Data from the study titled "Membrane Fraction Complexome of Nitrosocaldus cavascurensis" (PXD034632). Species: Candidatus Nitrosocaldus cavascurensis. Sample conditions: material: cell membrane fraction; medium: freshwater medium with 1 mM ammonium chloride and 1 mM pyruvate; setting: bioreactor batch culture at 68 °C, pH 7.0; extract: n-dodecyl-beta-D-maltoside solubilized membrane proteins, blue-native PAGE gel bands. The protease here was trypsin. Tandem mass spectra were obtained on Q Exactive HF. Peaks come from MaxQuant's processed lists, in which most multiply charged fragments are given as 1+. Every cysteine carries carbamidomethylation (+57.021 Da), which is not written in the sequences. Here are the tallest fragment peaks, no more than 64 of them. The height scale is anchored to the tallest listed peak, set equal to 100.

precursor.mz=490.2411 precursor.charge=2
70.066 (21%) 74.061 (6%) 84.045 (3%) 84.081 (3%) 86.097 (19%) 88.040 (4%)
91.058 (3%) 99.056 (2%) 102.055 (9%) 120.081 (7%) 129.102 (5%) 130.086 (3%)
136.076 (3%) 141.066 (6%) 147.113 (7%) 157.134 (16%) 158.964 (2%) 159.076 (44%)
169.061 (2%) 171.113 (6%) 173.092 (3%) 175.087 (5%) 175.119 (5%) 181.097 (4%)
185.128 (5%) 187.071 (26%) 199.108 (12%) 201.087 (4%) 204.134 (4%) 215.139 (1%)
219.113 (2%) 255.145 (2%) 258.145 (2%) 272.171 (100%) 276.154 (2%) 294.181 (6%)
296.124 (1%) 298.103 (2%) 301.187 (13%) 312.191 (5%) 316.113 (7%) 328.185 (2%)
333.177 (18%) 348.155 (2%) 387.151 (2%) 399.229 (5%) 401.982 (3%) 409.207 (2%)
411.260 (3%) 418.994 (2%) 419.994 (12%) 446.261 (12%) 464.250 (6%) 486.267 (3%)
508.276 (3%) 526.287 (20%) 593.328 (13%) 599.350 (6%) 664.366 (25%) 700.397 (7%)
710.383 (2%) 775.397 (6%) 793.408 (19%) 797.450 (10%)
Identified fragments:
  159.076 a_2
  187.071 b_2
  664.366 y_6
  793.408 y_7
  86.097 immonium L/I
  333.177 y_3
  593.328 y_5
  446.261 y_4
  102.055 immonium E
  147.113 y_1
  316.113 b_3
  120.081 immonium F
  775.397 y_7-H2O
  129.102 y_1-H2O
  88.040 a_1
  84.081 immonium K-NH3
  84.045 immonium E-H2O
  130.086 y_1-NH3
  276.154 y_2
  348.155 int EAF
  387.151 b_4
  169.061 b_2-H2O
  298.103 b_3-H2O
  258.145 y_2-H2O
Suggested sequence: DAEAFLGEK - 99%
Modifications: none
Chemical formula: C43H66N10O16
Error: +1.9 ppm
Bond coverage: 7 of 8
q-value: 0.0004
Organism: Candidatus Nitrosocaldus
Measured neutral mass: 978.468 Da